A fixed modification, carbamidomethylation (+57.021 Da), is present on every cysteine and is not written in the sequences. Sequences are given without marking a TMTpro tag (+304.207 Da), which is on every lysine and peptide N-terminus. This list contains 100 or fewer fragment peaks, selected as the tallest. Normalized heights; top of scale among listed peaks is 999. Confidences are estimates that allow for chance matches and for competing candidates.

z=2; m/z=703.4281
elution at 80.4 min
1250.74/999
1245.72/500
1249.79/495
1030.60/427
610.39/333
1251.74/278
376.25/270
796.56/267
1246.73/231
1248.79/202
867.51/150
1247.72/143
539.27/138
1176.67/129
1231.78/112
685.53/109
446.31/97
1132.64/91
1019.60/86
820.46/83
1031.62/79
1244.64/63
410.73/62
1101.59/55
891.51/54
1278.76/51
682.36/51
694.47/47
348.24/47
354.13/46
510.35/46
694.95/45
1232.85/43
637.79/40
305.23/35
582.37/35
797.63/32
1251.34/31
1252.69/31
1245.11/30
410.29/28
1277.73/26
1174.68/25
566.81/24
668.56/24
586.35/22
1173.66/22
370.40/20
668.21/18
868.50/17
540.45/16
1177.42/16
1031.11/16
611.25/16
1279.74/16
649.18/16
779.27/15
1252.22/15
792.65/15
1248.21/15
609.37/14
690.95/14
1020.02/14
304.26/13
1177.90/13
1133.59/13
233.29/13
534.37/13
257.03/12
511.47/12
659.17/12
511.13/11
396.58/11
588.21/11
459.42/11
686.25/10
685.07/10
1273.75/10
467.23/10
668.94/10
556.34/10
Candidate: AYAPIAQLVR
Est. probability: 0.99
Elemental formula: C59[13C]7H109N15[15N]2O16
Calculated monoisotopic mass: 1404.8414 Da
Matched intensity: 35%
Neutral mass: 1404.842 Da
Order not shown by the fragments: P4-I5
Assigned peaks: 348.24 [a1], 376.25 [b1], 539.27 [b2], 540.45 [b2 iso1], 582.37 [a3], 586.35 [y5], 610.39 [b3], 611.25 [b3 iso1], 682.36 [y6-NH3], 694.47 [prec-H2O++], 796.56 [y7], 797.63 [y7 iso1], 820.46 [b5], 867.51 [y8], 868.50 [y8 iso1], 891.51 [b6], 1019.60 [b7], 1030.60 [y9], 1132.64 [b8], 1133.59 [b8 iso1], 1231.78 [b9], 1232.85 [b9 iso1]

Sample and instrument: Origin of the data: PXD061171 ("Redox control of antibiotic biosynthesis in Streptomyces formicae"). The sample under study is from Streptomyces formicae. The sample: material: whole-cell biomass; medium: SFM agar; time: 5 days growth. Proteolysis: trypsin. The fragmentation method was CID, and the measurements were made on Orbitrap Eclipse. Low-resolution MS/MS; allow 0.5 m/z on fragment masses.